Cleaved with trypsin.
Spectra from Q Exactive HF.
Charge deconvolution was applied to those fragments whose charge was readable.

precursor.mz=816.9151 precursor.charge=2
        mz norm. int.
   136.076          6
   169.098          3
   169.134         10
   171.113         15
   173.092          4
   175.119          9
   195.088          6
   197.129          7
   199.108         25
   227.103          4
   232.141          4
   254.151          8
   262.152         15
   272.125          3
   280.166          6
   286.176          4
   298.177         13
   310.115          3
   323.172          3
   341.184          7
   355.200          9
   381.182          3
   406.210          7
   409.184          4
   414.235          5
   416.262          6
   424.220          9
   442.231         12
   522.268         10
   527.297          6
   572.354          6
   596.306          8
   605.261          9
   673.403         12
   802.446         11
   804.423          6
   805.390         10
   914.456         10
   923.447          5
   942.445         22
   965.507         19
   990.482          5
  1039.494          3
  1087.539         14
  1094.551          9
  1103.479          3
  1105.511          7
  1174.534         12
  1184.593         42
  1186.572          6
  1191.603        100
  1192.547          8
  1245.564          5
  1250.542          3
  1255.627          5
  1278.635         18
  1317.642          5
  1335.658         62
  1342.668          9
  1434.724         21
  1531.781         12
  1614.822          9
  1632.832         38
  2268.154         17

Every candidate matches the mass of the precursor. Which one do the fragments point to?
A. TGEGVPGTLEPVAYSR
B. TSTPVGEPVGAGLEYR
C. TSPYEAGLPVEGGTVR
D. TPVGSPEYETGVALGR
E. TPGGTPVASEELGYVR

Option D: TPVGSPEYETGVALGR. b and y ions with a match: 3 for A, 2 for B, 2 for C, 18 for D and 4 for E.

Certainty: firm
Peak annotations:
y1: 175.119
y2: 232.141
y4: 416.262
y6: 572.354
y7: 673.403
y8: 802.446
y9: 965.507
y10: 1094.551
y11: 1191.603
y11^2: 596.306
y12: 1278.635
y13: 1335.658
y14: 1434.724
y15: 1531.781
b2: 199.108
b3: 298.177
b4: 355.200
b5: 442.231
y13-18: 1317.642
b3-18: 280.166
b5-18: 424.220
a2: 171.113
a5: 414.235
p: 1632.832
int. PV-28: 169.134
int. PV: 197.129
int. PE: 227.103
int. PVG: 254.151
int. PVGS: 341.184
Imm-Y: 136.076